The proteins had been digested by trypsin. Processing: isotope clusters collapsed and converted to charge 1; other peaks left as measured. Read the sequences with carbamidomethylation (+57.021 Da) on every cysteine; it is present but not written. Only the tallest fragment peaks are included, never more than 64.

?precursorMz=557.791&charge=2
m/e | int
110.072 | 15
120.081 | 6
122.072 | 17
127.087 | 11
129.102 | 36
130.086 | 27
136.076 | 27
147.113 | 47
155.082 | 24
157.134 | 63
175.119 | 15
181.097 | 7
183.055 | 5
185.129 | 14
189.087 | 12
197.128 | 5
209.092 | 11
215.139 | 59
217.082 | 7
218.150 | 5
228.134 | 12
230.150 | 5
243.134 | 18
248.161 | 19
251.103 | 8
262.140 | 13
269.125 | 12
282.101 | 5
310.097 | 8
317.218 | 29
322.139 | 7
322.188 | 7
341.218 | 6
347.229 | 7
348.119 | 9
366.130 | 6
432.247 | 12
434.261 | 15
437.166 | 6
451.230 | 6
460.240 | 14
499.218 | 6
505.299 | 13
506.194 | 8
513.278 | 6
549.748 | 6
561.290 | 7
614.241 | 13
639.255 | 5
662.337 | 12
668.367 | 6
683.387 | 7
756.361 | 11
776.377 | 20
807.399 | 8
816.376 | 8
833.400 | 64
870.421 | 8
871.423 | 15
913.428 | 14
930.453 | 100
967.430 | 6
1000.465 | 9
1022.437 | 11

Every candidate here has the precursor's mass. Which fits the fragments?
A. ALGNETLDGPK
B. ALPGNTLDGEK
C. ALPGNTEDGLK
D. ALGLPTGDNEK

C
The counts of b and y ions that match are 4 for A, 7 for B, 9 for C and 3 for D.

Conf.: firm, 99%
Peak labels: 147.113 = y1 +K, 317.218 = y3 +GL, 432.247 = y4 +D, 561.290 = y5 +E, 662.337 = y6 +T, 776.377 = y7 +N, 833.400 = y8 +G, 930.453 = y9 +P, 185.129 = b2 +AL, 129.102 = y1-18, 130.086 = y1-17, 816.376 = y8-17, 913.428 = y9-17, 157.134 = a2, 127.087 = int PG-28, 155.082 = int PG, 269.125 = int PGN, 499.218 = int PGNTE, 614.241 = int PGNTED